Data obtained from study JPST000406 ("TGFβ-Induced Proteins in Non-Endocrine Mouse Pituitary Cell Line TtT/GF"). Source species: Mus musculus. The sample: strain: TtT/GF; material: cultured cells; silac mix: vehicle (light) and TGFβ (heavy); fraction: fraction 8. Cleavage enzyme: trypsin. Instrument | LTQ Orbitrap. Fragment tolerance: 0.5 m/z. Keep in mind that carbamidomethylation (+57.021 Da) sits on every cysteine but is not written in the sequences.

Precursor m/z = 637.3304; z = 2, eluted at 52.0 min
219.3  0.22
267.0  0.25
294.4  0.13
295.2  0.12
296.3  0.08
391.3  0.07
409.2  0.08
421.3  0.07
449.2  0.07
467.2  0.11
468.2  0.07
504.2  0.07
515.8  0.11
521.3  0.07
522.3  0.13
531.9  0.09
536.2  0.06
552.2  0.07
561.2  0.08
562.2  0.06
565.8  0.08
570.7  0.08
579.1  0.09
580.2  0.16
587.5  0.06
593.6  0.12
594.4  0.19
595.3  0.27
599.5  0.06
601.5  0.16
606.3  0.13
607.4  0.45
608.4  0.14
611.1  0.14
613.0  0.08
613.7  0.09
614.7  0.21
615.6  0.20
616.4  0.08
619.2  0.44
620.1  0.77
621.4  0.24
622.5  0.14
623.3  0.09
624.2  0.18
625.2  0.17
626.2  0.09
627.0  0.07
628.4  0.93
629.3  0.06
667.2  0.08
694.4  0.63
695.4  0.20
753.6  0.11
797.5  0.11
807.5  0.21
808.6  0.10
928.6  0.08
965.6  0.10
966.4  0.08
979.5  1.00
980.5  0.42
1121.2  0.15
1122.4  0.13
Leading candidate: YMGDLSGGQVLK[Label:13C(6)]
Estimated probability: 80%
Observed mass: 1272.646 Da
Fragment ions: 607.4 [y6], 694.4 [y7], 807.5 [y8], 979.5 [y10], 295.2 [b2], 467.2 [b4], 580.2 [b5], 667.2 [b6], 449.2 [b4-18], 552.2 [a5], 628.4 [parent-18^2], 608.4 [y6 isotope], 695.4 [y7 isotope], 808.6 [y8 isotope], 980.5 [y10 isotope]